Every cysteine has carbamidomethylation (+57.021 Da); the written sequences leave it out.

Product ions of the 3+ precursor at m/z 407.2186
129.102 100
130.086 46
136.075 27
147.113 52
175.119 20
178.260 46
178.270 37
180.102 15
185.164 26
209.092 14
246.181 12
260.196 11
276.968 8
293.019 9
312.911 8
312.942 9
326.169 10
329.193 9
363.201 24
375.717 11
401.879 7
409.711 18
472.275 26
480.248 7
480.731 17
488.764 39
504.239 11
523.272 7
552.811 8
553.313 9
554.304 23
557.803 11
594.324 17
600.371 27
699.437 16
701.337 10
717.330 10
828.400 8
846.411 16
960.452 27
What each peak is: y1-H2O at 129.102 | y1 at 147.113 | y1-NH3 at 130.086 | y8++ at 488.764 | b8 at 960.452 | imm(Y) at 136.075 | y5 at 594.324 | b8++ at 480.731 | b7 at 846.411 | y2 at 260.196 | y9++ isotope at 553.313 | b7-H2O at 828.400 | y9++ at 552.811
Candidates, best first: {"DKRPEGYNLK": 0.99}
Theoretical neutral mass: 1218.6357 Da | Intensity explained: 47% | Neutral mass: 1218.634 Da | Residues whose order the peaks leave open: R3-E5, G6-Y7

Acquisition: Sample details: organism: Papio (baboon). Protease for the digest: trypsin. The peptide ions were fragmented by HCD; the mass spectrometer was Orbitrap Fusion Lumos.